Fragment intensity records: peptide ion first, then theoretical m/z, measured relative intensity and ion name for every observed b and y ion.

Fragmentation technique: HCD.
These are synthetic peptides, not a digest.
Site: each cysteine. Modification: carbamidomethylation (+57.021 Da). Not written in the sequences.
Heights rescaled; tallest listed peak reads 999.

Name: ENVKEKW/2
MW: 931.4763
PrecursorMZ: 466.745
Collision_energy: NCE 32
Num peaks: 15
205.097 940 y1
244.093 588 b2
295.668 73 y4 2+
333.192 999 y2
343.161 88 b3
345.203 118 y5 2+
364.701 59 b6 2+
402.224 250 y6 2+
462.235 264 y3
471.256 103 b4
590.330 764 y4
600.299 250 b5
689.398 353 y5
728.394 353 b6
803.441 73 y6

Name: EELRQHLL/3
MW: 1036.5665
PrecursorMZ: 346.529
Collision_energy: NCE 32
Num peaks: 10
132.102 691 y1
259.092 308 b2
333.706 345 y5 2+
372.177 49 b3
397.201 469 b6 2+
453.743 555 b7 2+
528.278 999 b4
656.336 876 b5
666.405 839 y5
793.395 444 b6

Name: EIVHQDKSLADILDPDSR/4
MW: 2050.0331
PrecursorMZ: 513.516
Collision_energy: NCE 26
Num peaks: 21
237.619 500 y4 2+
243.134 30 b2
262.151 400 y2
295.132 110 y5 2+
342.202 30 b3
377.178 120 y3
474.231 999 y4
479.261 30 b4
525.783 20 b9 2+
561.301 60 b10 2+
589.258 529 y5
601.307 40 y11 2+
618.815 619 b11 2+
675.357 430 b12 2+
702.342 90 y6
722.347 30 b6
731.899 30 b13 2+
789.412 70 b14 2+
850.442 20 b7
1121.595 10 b10
1236.622 20 b11

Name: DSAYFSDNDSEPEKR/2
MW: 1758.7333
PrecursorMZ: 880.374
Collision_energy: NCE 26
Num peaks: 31
175.119 160 y1
203.066 50 b2
274.103 549 b3
303.214 250 y2
432.257 20 y3
437.167 460 b4
487.731 10 y8 2+
529.309 639 y4
545.244 30 y9 2+
584.235 230 b5
588.760 170 y10 2+
658.352 80 y5
662.294 559 y11 2+
671.267 60 b6
743.826 589 y12 2+
745.384 350 y6
779.344 320 y13 2+
786.294 60 b7
822.860 420 y14 2+
860.411 130 y7
900.337 40 b8
974.454 390 y8
1015.364 90 b9
1089.481 330 y9
1102.396 30 b10
1176.513 999 y10
1231.439 80 b11
1323.581 749 y11
1457.534 30 b13
1486.645 100 y12
1585.629 20 b14